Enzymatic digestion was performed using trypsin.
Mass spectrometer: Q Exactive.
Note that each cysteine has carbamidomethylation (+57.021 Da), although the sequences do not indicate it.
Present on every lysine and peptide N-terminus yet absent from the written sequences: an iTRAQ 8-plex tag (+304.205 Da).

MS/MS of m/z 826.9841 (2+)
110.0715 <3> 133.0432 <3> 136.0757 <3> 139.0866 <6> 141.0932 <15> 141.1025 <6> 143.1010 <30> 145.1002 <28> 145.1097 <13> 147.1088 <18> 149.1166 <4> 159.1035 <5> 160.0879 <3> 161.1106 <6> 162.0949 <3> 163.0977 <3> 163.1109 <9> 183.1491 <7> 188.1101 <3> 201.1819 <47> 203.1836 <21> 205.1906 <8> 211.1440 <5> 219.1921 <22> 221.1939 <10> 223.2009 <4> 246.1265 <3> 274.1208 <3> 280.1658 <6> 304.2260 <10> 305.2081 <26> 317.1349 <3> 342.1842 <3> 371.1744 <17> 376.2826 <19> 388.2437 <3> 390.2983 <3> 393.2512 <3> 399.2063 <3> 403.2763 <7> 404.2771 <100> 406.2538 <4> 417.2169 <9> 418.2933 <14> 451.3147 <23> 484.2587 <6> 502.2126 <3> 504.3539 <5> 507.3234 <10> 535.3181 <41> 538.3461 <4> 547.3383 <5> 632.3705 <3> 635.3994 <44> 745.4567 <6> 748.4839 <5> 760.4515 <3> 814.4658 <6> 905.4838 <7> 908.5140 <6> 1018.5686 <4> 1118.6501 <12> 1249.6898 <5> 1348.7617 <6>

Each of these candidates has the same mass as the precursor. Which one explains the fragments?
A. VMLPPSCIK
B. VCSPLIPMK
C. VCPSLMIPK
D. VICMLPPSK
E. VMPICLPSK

E (VMPICLPSK).

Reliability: 0.99
Assignments: 451.3147 y1, 538.3461 y2, 635.3994 y3, 748.4839 y4, 908.5140 y5, 1118.6501 y7, 1249.6898 y8, 404.2771 b1, 535.3181 b2, 632.3705 b3, 745.4567 b4, 905.4838 b5, 1018.5686 b6, 376.2826 a1, 507.3234 a2, 342.1842 internal-MPI, 371.1744 internal-PIC, 484.2587 internal-PICL, 502.2126 internal-MPIC, 133.0432 imm(C(cam))